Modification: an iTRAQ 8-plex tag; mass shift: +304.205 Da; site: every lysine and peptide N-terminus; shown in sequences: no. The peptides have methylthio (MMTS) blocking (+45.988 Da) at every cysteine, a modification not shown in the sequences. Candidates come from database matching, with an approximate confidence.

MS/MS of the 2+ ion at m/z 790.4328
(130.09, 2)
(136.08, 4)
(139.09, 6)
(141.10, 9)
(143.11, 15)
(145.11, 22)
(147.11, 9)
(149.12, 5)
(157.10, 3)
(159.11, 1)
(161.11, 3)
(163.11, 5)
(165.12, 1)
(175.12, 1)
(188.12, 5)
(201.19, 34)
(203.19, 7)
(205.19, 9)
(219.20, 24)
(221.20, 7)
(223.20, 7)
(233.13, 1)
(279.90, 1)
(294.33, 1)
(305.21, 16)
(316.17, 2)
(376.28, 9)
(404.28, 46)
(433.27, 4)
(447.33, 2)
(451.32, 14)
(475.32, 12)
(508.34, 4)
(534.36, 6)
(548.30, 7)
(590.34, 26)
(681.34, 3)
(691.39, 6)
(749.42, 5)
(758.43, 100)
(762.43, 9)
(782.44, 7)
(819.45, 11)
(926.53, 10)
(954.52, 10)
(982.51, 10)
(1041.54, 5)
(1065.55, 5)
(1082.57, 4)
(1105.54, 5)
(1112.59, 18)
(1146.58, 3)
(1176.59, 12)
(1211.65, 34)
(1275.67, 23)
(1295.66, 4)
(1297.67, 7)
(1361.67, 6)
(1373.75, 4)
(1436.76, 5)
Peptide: VADTAGYM(ox)K (confidence 99%)
Formula: C55[13C]14H114N16[15N]2O21S | Share of listed intensity explained: 52%
Interpreted peaks:
136.08 immonium Y
305.21 whole tag
376.28 a1
404.28 b1
447.33 a2
451.32 y1
475.32 b2
534.36 y2-CH4SO
590.34 b3
691.39 b4
758.43 precursor-CH4SO 2+
762.43 b5
819.45 b6
926.53 y6-CH4SO
954.52 a7
982.51 b7
1065.55 b8-CH4SO
1105.54 y7
1112.59 y8-CH4SO
1176.59 y8

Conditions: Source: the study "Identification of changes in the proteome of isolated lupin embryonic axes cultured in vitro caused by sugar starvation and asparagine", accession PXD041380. Organisms in this study: Lupinus albus and Lupinus mutabilis. Experimental condition: material: embryonic axes; time: 96 h in vitro culture; medium: Heller medium. The digest was prepared with trypsin. Note that the instrument was Q Exactive.